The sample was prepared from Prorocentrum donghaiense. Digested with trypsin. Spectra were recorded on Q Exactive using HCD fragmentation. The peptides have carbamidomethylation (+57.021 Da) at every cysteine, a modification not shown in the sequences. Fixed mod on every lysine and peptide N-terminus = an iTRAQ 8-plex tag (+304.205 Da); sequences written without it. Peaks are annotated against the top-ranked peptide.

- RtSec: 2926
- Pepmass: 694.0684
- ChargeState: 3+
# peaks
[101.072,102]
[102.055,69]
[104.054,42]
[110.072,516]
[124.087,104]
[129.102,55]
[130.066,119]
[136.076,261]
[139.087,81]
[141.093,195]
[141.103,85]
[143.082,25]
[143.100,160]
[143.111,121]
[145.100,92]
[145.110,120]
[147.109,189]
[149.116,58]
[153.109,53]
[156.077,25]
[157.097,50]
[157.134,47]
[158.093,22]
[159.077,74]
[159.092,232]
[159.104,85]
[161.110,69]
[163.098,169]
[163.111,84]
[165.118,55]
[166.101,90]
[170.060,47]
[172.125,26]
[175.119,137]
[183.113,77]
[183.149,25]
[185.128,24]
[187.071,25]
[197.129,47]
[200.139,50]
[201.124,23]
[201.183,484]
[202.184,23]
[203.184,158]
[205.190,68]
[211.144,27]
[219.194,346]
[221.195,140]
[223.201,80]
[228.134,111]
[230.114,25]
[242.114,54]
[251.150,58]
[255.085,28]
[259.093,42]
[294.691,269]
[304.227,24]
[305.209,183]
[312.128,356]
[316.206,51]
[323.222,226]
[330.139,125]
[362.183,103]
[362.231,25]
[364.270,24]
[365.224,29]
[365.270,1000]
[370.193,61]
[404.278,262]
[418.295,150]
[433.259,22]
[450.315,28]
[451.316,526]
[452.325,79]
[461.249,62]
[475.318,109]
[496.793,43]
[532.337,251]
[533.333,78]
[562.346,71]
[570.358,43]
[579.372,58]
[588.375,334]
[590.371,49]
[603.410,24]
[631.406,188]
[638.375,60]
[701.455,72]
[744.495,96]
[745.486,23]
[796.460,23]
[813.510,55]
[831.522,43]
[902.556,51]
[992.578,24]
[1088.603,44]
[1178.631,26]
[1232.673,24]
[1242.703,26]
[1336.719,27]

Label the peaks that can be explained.
y1+ at 451.316, immonium H at 110.072, y2+ at 588.375, y2++ at 294.691, b1+ at 404.278, b2+ at 532.337, b3+ at 631.406, tag ion at 305.209, immonium Q at 101.072, b4+ at 744.495, y3+ at 701.455, b5-H2O+ at 813.510, b6+ at 902.556, y6++ at 496.793, b5+ at 831.522, y10+ at 1336.719, y8+ at 1178.631, int(SAA) at 230.114, y6+ at 992.578, a3+ at 603.410, b10+ at 1232.673

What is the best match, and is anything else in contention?
- VQVLSAADGSFIHK | 0.99